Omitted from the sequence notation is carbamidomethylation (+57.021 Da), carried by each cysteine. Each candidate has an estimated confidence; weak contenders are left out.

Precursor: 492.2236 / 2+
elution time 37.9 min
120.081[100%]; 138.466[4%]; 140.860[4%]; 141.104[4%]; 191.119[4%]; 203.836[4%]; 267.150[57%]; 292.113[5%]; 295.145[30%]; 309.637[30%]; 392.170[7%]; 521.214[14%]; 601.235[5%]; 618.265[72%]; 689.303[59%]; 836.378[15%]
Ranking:
1. FFAPECGR (99%)
Share of listed intensity explained: 94%; Backbone bonds with an ion: 5 of 7; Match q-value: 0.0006; Observed mass: 982.433 Da
Explained peaks:
392.170,y3
521.214,y4
618.265,y5
309.637,y5++
689.303,y6
836.378,y7
295.145,b2
601.235,y5-NH3
267.150,a2
120.081,immonium F

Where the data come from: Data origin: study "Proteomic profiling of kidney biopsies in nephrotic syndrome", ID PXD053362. The sample comes from Homo sapiens. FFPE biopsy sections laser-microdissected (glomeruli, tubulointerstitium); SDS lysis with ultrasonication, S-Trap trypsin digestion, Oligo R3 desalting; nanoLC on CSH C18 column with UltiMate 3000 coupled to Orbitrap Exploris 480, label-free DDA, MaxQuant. Recorded for this sample: material: laser-microdissected kidney biopsy tissue (FFPE); clinical group: idiopathic nephrotic syndrome. For digestion, trypsin was used. How were the spectra acquired? On Orbitrap Exploris 480, using HCD.